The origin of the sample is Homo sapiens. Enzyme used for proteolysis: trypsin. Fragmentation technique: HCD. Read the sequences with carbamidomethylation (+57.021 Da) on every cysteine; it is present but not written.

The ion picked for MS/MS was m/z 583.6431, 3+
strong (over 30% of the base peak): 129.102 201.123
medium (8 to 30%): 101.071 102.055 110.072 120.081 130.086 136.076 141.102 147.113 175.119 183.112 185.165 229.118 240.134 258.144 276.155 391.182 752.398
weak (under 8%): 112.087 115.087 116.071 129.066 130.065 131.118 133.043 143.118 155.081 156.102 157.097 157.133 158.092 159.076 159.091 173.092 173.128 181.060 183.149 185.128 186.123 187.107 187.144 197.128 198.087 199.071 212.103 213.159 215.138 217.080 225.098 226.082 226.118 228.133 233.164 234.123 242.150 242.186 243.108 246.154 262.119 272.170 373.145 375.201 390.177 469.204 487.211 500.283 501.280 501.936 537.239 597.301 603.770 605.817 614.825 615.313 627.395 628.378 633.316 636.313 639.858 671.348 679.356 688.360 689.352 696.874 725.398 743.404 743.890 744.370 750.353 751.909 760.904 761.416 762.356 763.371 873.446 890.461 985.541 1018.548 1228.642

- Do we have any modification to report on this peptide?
  Yes, it has deamidation on N12.

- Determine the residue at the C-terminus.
  Lysine, written K.

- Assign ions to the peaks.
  {"147.113": "y(1)", "276.155": "y(2)", "391.182": "y(3)", "633.316": "y(5)", "762.356": "y(6)", "890.461": "y(7)", "1018.548": "y(8)", "639.858": "y(10) 2+", "696.874": "y(11) 2+", "760.904": "y(12) 2+", "229.118": "b(2)", "129.102": "y(1)-H2O", "130.086": "y(1)-NH3", "258.144": "y(2)-H2O", "615.313": "y(5)-H2O", "688.360": "y(11)-NH3 2+", "752.398": "y(12)-NH3 2+", "201.123": "a(2)", "375.201": "NFL internal", "390.177": "QNF internal", "487.211": "ENKN(+0.98) internal", "500.283": "KKEN internal", "101.071": "Imm-Q", "102.055": "Imm-E", "120.081": "Imm-F"}

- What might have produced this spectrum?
  DLQNFLKKENKN(+0.98)EK 98%